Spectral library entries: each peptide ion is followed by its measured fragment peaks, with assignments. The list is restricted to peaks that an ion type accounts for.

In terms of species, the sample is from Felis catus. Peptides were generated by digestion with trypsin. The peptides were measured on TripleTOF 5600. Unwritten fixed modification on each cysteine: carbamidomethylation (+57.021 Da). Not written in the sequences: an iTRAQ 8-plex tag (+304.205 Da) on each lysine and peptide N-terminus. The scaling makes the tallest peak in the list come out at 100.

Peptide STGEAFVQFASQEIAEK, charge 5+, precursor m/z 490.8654
• [101.072,14] <Imm-Q>
• [102.055,24] <Imm-E>
• [258.109,15] <int GEA>
• [305.211,41] <tag ion>
• [345.142,14] <int SQE>
• [374.236,34] <y4-NH3(2+)>
• [392.246,56] <b1>
• [451.315,100] <y1>
• [475.273,14] <b2-H2O>
• [493.299,14] <b2>
• [580.354,35] <y2>
• [651.364,33] <a4>
• [651.408,24] <y3>
• [679.348,63] <b4>
• [732.385,12] <b5-H2O>
• [750.393,66] <b5>
• [764.478,21] <y4>
• [897.463,37] <b6>
How sure: 99%

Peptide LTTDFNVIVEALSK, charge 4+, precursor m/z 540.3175
• [186.124,13] <int NV-CO>
• [214.119,11] <int NV>
• [263.102,6] <int DF>
• [300.155,14] <int VEA>
• [305.211,30] <tag ion>
• [327.201,7] <int NVI>
• [361.186,7] <int FNV>
• [390.299,13] <a1>
• [418.295,100] <b1>
• [451.315,57] <y1>
• [501.334,28] <b2-H2O>
• [519.346,20] <b2>
• [520.331,6] <y2-H2O>
• [538.346,99] <y2>
• [602.388,4] <b3-H2O>
• [620.393,6] <b3>
• [651.427,22] <y3>
• [717.401,8] <b4-H2O>
• [722.466,10] <y4>
• [735.413,96] <b4>
• [851.511,7] <y5>
• [882.479,22] <b5>
• [950.565,5] <y6>
• [968.526,5] <a6>
• [978.514,4] <b6-H2O>
• [996.532,95] <b6>
• [1077.599,4] <b7-H2O>
• [1095.587,16] <b7>
How sure: 99%

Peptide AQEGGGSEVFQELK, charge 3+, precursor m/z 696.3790
• [376.251,54] <b1>
• [405.176,13] <int FQE>
• [451.316,100] <y1>
• [476.308,12] <a2>
• [504.305,50] <b2>
• [564.397,39] <y2>
• [633.339,21] <b3>
• [633.368,11] <y8-H2O(2+)>
• [675.423,15] <y3-H2O>
• [690.361,15] <b4>
• [693.439,30] <y3>
• [747.382,17] <b5>
• [804.425,18] <b6>
• [821.513,18] <y4>
• [873.446,21] <b7-H2O>
• [891.455,14] <b7>
• [1002.479,20] <b8-H2O>
• [1020.479,67] <b8>
• [1119.559,26] <b9>
How sure: 99%